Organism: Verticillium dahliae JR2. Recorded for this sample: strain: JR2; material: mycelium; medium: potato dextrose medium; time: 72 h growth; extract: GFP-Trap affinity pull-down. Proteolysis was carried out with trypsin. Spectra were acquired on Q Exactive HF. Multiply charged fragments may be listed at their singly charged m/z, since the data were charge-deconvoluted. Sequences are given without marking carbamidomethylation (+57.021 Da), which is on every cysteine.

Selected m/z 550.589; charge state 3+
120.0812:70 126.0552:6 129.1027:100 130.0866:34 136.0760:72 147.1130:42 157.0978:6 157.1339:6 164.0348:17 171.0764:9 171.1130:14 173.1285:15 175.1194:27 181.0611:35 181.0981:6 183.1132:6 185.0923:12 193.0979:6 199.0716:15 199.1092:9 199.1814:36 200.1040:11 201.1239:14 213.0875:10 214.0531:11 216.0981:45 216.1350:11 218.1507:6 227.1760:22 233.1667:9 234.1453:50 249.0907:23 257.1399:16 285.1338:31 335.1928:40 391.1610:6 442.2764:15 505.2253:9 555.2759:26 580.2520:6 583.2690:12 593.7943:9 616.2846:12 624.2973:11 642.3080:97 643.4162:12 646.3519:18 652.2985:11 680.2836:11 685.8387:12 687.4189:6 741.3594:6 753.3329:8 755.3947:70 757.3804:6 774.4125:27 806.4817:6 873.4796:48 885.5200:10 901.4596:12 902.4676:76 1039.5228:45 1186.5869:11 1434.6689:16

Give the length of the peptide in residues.
Length: 14 residues.

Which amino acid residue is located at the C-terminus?
K, lysine.

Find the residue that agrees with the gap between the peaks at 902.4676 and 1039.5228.
With a residue mass of 137.0589, histidine (H) matches the gap of 137.0552.

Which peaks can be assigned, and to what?
Imm-F at 120.0812, y1-H2O at 129.1027, y1-NH3 at 130.0866, Imm-Y at 136.0760, y1 at 147.1130, internal-IS-CO at 173.1285, internal-IS-H2O at 183.1132, b2-NH3 at 199.0716, internal-IS at 201.1239, b2 at 216.0981, y2-H2O at 216.1350, y2 at 234.1453, internal-TM[+15.9949] at 249.0907, internal-FH-CO at 257.1399, internal-FH at 285.1338, y3 at 335.1928, y5 at 555.2759, y10²⁺ at 593.7943, y6-H2O at 624.2973, y6 at 642.3080, y7 at 755.3947, y8 at 902.4676, y9 at 1039.5228, y10 at 1186.5869, y12 at 1434.6689

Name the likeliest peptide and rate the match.
SQTM[+15.9949]FHFISGYTSK [highly likely, 90%]

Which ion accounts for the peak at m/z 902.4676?
m/z 902.4676 corresponds to y8, i.e. the last 8 residues (FISGYTSK), charge 1+.

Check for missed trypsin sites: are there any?
No site was missed.

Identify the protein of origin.
Phosphoenolpyruvate carboxykinase (ATP) (VDGE_07446, A0A444RQC2), residues 450 to 463; the same sequence is also encoded elsewhere (other genes: 1).